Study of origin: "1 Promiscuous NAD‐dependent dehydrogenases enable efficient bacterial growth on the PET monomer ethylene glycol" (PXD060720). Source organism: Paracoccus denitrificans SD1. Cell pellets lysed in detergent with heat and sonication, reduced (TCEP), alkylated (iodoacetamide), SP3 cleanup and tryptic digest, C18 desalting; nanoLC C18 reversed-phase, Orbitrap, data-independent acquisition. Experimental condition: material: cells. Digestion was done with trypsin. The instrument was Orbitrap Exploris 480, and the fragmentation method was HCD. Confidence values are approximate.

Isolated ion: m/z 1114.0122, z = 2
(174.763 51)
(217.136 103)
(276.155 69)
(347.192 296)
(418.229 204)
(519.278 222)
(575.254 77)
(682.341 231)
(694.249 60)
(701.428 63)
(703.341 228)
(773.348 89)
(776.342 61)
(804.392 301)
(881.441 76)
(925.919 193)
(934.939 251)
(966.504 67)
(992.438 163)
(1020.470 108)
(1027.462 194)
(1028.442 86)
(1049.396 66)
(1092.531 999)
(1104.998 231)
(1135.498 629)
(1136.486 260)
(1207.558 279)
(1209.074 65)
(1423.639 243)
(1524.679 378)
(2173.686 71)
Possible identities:
* LMDQSKTSEDPNAQYTAAEK, very strong
PTMs: none | Chemical formula: C92H147N25O37S | Calculated mass: 2226.0110 Da | Mass error: -0.5 ppm | Matched intensity: 77% | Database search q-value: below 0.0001 | Precursor neutral mass: 2226.010 Da | Order not shown by the fragments: L1-S5, S8-E9, P11-N12, A13-Q14, E19-K20
Peak labels: 217.136 is a2; 276.155 is y2; 347.192 is y3; 418.229 is y4; 519.278 is y5; 575.254 is b5; 682.341 is y6; 703.341 is b6; 773.348 is b14^2; 804.392 is b7; 881.441 is y8; 925.919 is y17-NH3^2; 1020.470 is b9; 1092.531 is y10; 1104.998 is prec-H2O^2; 1135.498 is b10; 1207.558 is y11; 1423.639 is y13; 1524.679 is y14